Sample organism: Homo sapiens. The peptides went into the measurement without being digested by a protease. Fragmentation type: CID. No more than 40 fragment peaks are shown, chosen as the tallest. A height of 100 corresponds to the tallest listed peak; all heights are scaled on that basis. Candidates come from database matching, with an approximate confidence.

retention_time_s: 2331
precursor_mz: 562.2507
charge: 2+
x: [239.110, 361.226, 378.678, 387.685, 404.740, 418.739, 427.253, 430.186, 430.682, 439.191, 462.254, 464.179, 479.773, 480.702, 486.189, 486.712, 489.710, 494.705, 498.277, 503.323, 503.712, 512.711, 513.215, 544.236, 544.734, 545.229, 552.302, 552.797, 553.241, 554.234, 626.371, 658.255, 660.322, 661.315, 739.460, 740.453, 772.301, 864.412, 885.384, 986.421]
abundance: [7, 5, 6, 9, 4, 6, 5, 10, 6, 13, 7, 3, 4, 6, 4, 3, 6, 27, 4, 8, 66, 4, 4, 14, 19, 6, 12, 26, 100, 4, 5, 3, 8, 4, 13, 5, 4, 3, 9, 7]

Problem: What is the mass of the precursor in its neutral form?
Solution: It is 1122.487 Da, since (m/z − 1.00728) × 2 gives that value.

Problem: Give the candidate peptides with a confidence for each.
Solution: HTINGHNCEV (secure)

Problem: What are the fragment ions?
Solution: 553.241 (parent-H2O(2+)), 503.712 (b9(2+)), 494.705 (b9-H2O(2+)), 439.191 (b8(2+)), 430.186 (b8-H2O(2+)), 387.685 (b7(2+)), 885.384 (y8), 660.322 (b6), 986.421 (y9), 239.110 (b2), 378.678 (b7-H2O(2+)), 430.682 (b8-NH3(2+)), 772.301 (y7), 464.179 (y4), 658.255 (y6)

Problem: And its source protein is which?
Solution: Heterogeneous nuclear ribonucleoprotein A3 (HNRNPA3, P51991), residues 189 to 198.

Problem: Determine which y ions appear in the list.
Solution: y4, y6, y7, y8 and y9.

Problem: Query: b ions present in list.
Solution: b2, b6, b7, b8 and b9.